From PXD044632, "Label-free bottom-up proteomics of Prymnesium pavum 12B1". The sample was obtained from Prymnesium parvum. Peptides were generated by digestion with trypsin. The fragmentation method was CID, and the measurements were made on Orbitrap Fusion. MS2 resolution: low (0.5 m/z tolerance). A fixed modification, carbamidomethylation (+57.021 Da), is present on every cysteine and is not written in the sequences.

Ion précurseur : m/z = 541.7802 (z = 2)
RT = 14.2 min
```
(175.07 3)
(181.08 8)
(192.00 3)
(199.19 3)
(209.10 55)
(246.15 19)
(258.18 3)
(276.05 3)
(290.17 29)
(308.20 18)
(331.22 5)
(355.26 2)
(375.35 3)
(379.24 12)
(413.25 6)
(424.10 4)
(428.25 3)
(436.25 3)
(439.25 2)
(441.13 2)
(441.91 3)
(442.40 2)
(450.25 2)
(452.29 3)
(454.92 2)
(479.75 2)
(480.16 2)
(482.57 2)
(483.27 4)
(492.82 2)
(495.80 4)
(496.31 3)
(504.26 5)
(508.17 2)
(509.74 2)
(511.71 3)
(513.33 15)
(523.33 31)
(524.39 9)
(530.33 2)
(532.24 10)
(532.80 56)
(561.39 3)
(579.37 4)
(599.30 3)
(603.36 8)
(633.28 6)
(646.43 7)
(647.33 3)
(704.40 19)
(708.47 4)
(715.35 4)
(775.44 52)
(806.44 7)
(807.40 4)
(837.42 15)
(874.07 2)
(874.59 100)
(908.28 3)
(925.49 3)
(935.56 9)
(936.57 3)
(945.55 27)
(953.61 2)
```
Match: HAVATVEEAR
Assignment confidence: almost certain
Elemental formula: C45H75N15O16; Cleavages seen: 9 of 9; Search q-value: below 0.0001; Protein: Pyruvate carboxylase (AB1Y20_000691, A0AB34K658); Location: 181-190; Protein's organism: Prymnesium parvum; Measured neutral mass: 1081.546 Da; Stretches of unproven order: none
Annotated peaks: 175.07 (y1); 246.15 (y2); 375.35 (y3); 504.26 (y4); 603.36 (y5); 704.40 (y6); 775.44 (y7); 874.59 (y8); 945.55 (y9); 209.10 (b2); 308.20 (b3); 379.24 (b4); 579.37 (b6); 708.47 (b7); 837.42 (b8); 290.17 (b3-H2O); 561.39 (b6-H2O); 181.08 (a2); 452.29 (a5); 532.80 (parent-H2O^2)